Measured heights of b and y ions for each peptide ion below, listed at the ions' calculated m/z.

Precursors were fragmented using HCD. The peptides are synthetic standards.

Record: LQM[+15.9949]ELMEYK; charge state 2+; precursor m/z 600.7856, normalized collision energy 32
peak(147.113, 700) = y1
peak(242.150, 890) = b2
peak(310.176, 620) = y2
peak(389.185, 60) = b3
peak(439.219, 280) = y3
peak(570.259, 280) = y4
peak(683.343, 200) = y5
peak(812.386, 280) = y6
peak(959.421, 1000) = y7
peak(1087.480, 110) = y8

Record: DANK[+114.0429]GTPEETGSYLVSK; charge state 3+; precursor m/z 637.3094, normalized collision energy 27
peak(147.113, 150) = y1
peak(187.071, 220) = b2
peak(234.145, 330) = y2
peak(333.213, 200) = y3
peak(427.735, 90) = y8++
peak(446.297, 170) = y4
peak(464.212, 50) = b8++
peak(543.252, 230) = b4
peak(579.257, 70) = b10++
peak(605.304, 1000) = y11++
peak(609.361, 150) = y5
peak(655.827, 80) = y12++
peak(696.393, 240) = y6
peak(701.321, 420) = b6
peak(753.414, 900) = y7
peak(805.407, 120) = y14++
peak(854.462, 750) = y8
peak(862.429, 250) = y15++
peak(882.408, 70) = b16++
peak(927.417, 180) = b8
peak(983.504, 460) = y9
peak(1056.459, 110) = b9
peak(1112.547, 170) = y10
peak(1209.600, 180) = y11

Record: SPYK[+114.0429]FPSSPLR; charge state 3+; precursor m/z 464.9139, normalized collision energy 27
peak(175.119, 180) = y1
peak(185.092, 220) = b2
peak(193.132, 150) = y3++
peak(236.648, 50) = y4++
peak(288.203, 50) = y2
peak(328.690, 420) = y6++
peak(348.155, 90) = b3
peak(369.184, 70) = b5++
peak(385.256, 520) = y3
peak(402.224, 70) = y7++
peak(417.711, 50) = b6++
peak(472.288, 590) = y4
peak(523.293, 120) = y8++
peak(553.269, 80) = b9++
peak(559.320, 600) = y5
peak(590.293, 160) = b4
peak(604.825, 130) = y9++
peak(653.351, 80) = y10++
peak(656.373, 1000) = y6
peak(737.362, 380) = b5
peak(803.441, 230) = y7

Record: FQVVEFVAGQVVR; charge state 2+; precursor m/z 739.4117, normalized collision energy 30
peak(175.119, 80) = y1
peak(274.187, 40) = y2
peak(276.134, 1000) = b2
peak(373.256, 40) = y3
peak(375.203, 430) = b3
peak(474.271, 50) = b4
peak(501.314, 30) = y4
peak(558.336, 220) = y5
peak(603.314, 50) = b5
peak(629.373, 360) = y6
peak(728.441, 240) = y7
peak(750.382, 30) = b6
peak(849.451, 10) = b7
peak(875.510, 370) = y8
peak(1004.552, 480) = y9
peak(1103.621, 460) = y10
peak(1202.689, 400) = y11

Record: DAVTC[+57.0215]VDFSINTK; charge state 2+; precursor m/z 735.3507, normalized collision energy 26
peak(147.113, 40) = y1
peak(187.071, 520) = b2
peak(248.160, 70) = y2
peak(286.140, 410) = b3
peak(362.203, 210) = y3
peak(387.187, 250) = b4
peak(475.287, 90) = y4
peak(542.261, 150) = y9++
peak(547.218, 70) = b5
peak(562.320, 210) = y5
peak(592.784, 290) = y10++
peak(642.319, 80) = y11++
peak(646.286, 50) = b6
peak(709.388, 190) = y6
peak(761.313, 20) = b7
peak(824.415, 670) = y7
peak(908.382, 20) = b8
peak(923.483, 570) = y8
peak(995.414, 10) = b9
peak(1083.514, 600) = y9
peak(1184.562, 1000) = y10
peak(1283.630, 60) = y11

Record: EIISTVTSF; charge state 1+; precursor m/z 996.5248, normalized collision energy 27
peak(166.086, 125) = y1
peak(243.134, 1000) = b2
peak(253.118, 208) = y2
peak(354.166, 479) = y3
peak(356.218, 1000) = b3
peak(443.250, 500) = b4
peak(453.234, 62) = y4
peak(544.298, 375) = b5
peak(554.282, 146) = y5
peak(641.314, 167) = y6
peak(643.366, 333) = b6
peak(744.414, 292) = b7
peak(754.398, 83) = y7
peak(831.446, 146) = b8

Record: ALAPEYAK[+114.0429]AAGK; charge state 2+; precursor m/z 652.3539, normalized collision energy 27
peak(147.113, 10) = y1
peak(185.128, 210) = b2
peak(204.134, 30) = y2
peak(256.166, 80) = b3
peak(275.171, 20) = y3
peak(346.208, 30) = y4
peak(524.775, 1000) = y9++
peak(560.293, 300) = y10++
peak(588.346, 40) = y5
peak(645.324, 10) = b6
peak(659.383, 50) = y6
peak(822.447, 100) = y7
peak(951.489, 70) = y8
peak(1048.542, 390) = y9
peak(1119.579, 80) = y10

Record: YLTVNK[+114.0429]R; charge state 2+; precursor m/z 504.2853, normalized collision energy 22
peak(175.119, 20) = y1
peak(277.155, 410) = b2
peak(366.212, 170) = y5++
peak(378.202, 100) = b3
peak(417.257, 20) = y2
peak(422.754, 80) = y6++
peak(477.271, 10) = b4
peak(531.300, 200) = y3
peak(630.368, 180) = y4
peak(731.416, 1000) = y5
peak(844.500, 40) = y6

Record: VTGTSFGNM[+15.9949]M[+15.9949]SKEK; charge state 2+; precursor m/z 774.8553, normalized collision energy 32
peak(147.113, 308) = y1
peak(201.123, 846) = b2
peak(258.145, 289) = b3
peak(276.155, 346) = y2
peak(359.193, 212) = b4
peak(404.250, 154) = y3
peak(446.225, 58) = b5
peak(478.712, 58) = y8++
peak(491.282, 308) = y4
peak(552.247, 269) = y9++
peak(595.763, 385) = y10++
peak(638.318, 173) = y5
peak(646.286, 250) = y11++
peak(674.797, 769) = y12++
peak(725.321, 1000) = y13++
peak(785.353, 135) = y6
peak(899.396, 289) = y7
peak(956.418, 942) = y8
peak(1103.486, 654) = y9
peak(1190.518, 577) = y10
peak(1291.566, 77) = y11
peak(1348.587, 442) = y12

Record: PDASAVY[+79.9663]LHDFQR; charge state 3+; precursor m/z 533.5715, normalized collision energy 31
peak(175.119, 280) = y1
peak(213.087, 980) = b2
peak(284.124, 340) = b3
peak(303.178, 150) = y2
peak(351.670, 250) = y5++
peak(371.156, 40) = b4
peak(408.212, 40) = y6++
peak(442.193, 90) = b5
peak(450.246, 550) = y3
peak(529.726, 620) = y7++
peak(541.262, 120) = b6
peak(565.273, 810) = y4
peak(575.234, 30) = b10++
peak(579.261, 700) = y8++
peak(614.779, 790) = y9++
peak(658.295, 1000) = y10++
peak(693.814, 850) = y11++
peak(702.332, 990) = y5
peak(751.327, 900) = y12++
peak(815.416, 580) = y6
peak(1058.446, 950) = y7
peak(1157.514, 400) = y8
peak(1228.551, 160) = y9